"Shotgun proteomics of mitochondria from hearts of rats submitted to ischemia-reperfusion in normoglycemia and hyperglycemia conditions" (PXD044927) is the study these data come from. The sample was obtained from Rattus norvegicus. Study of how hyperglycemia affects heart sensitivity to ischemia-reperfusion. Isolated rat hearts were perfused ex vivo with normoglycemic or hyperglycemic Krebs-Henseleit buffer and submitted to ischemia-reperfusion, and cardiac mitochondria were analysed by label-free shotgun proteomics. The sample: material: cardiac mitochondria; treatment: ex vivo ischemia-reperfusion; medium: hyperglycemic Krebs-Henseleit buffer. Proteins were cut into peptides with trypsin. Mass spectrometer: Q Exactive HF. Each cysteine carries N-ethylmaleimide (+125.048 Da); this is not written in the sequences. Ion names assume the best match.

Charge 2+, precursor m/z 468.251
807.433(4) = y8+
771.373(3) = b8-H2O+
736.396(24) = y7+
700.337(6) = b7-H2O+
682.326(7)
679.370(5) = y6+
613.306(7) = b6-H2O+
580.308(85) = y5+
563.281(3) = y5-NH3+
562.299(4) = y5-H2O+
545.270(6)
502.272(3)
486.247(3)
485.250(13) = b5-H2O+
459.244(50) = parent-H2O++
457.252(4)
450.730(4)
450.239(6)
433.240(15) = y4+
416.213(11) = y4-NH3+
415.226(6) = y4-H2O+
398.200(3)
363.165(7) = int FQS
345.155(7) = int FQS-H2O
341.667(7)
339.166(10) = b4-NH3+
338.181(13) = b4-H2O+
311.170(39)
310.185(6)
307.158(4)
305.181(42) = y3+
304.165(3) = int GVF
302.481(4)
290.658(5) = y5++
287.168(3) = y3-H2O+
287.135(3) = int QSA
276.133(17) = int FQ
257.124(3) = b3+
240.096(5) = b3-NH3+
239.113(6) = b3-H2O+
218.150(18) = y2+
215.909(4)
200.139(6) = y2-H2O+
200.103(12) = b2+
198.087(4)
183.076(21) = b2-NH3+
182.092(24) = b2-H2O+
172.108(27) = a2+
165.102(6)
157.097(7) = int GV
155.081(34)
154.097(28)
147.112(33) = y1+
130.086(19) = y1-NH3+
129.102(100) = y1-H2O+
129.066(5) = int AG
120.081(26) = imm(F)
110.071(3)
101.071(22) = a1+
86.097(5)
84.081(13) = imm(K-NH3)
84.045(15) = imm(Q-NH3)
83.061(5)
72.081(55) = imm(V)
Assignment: QAGVFQSAK, 99%
Formula: C41H66N12O13; Intensity explained: 81%; Backbone bonds with an ion: 8 of 8; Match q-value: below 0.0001; Taxon: Rattus norvegicus; Observed mass: 934.487 Da; Order not shown by the fragments: none